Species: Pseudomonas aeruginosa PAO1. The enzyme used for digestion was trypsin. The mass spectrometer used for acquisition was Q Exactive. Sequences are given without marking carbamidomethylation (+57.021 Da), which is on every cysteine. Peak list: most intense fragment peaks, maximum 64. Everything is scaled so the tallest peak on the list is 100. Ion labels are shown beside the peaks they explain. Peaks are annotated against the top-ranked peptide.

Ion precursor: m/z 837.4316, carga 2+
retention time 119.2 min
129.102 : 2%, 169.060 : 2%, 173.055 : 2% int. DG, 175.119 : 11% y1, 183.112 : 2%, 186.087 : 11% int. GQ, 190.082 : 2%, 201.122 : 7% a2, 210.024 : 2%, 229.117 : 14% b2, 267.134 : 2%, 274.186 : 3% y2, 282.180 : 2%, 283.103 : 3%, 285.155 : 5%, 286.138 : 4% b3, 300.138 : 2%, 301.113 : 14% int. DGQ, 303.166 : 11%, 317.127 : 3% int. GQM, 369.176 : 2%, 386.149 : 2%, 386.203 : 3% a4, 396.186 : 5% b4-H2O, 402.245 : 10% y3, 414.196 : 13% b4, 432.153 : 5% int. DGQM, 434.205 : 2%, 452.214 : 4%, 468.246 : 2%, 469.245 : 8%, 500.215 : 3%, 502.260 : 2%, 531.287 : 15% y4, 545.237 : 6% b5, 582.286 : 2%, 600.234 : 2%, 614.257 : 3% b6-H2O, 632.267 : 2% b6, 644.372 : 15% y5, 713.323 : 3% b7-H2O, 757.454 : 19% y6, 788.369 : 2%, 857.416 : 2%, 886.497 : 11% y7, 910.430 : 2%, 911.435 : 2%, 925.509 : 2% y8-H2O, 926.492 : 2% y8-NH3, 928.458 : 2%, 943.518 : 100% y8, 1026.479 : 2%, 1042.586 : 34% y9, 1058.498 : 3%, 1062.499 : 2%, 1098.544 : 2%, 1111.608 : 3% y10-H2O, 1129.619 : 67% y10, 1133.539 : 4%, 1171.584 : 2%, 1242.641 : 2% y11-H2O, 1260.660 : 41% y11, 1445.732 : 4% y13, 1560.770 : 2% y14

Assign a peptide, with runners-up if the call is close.
1. LDGQMSVGELLEQVR, probability 99%

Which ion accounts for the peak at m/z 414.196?
That peak, m/z 414.196, is b4: the first 4 residues (LDGQ), charge 1+.

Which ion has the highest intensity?
Peak m/z 943.518 -> y8: the last 8 residues (GELLEQVR), charge 1+.

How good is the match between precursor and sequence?
Theoretical m/z 837.4300; mass error +1.9 ppm.

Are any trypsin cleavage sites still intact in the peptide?
No site was missed.